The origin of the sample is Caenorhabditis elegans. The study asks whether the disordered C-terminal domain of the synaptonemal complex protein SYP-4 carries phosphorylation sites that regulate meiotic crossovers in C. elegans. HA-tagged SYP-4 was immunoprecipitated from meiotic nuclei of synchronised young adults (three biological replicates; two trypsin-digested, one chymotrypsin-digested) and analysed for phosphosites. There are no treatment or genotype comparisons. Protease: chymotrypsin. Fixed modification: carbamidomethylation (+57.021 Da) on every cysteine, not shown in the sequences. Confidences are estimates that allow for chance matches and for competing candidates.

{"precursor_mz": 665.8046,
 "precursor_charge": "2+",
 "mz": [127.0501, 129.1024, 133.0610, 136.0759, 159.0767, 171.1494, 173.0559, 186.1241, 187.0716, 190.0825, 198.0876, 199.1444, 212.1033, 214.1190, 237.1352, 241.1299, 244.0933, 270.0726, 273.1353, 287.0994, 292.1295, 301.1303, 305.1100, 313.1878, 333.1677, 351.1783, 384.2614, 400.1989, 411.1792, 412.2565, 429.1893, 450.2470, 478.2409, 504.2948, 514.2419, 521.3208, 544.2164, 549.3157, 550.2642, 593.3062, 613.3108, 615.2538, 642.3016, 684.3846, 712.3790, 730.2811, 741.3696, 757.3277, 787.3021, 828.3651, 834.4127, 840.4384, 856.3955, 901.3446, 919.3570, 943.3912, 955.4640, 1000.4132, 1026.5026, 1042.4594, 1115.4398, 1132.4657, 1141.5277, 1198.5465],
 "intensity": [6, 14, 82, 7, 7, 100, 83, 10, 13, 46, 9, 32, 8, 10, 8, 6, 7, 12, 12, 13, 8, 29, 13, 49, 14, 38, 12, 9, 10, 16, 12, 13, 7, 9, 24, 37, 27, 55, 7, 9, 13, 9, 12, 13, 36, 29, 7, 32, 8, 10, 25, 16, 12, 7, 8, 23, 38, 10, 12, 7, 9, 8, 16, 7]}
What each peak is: 133.0610 is y(1) +N, 190.0825 is y(2) +G, 305.1100 is y(3) +D, 919.3570 is y(8), 1132.4657 is y(10) +NV, 199.1444 is b(2) +VV, 313.1878 is b(3) +N, 412.2565 is b(4) +V, 549.3157 is b(5) +H, 712.3790 is b(6) +Y, 840.4384 is b(7) +Q, 955.4640 is b(8) +D, 478.2409 is b(8) 2+, 1026.5026 is b(9) +A, 1141.5277 is b(10) +D, 1198.5465 is b(11) +G, 173.0559 is y(2)-NH3, 287.0994 is y(3)-H2O, 901.3446 is y(8)-H2O, 1000.4132 is y(9)-H2O, 1115.4398 is y(10)-NH3, 171.1494 is a(2), 384.2614 is a(4), 521.3208 is a(5), 684.3846 is a(6), 159.0767 is internal DA-CO, 186.1241 is internal VN-CO, 187.0716 is internal DA, 214.1190 is internal VN, 237.1352 is internal VH, 244.0933 is internal QD, 273.1353 is internal HY-CO, 292.1295 is internal YQ, 301.1303 is internal HY, 351.1783 is internal NVH, 400.1989 is internal VHY, 429.1893 is internal HYQ, 450.2470 is internal VNVH, 514.2419 is internal NVHY, 544.2164 is internal HYQD, 136.0759 is Y immonium
What it could be:
1. VVNVHYQDADGN: 0.99
PTMs: none | Calculated mass: 1329.5949 Da | Error: -0.2 ppm | Explained intensity: 77% | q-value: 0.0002 | Protein: Translocon-associated protein subunit alpha (trap-1, Q95XT5) | Position in protein: 144-155 | Species: Caenorhabditis elegans | Precursor neutral mass: 1329.595 Da | Specificity: one end was not made by the enzyme | Residues whose order the peaks leave open: none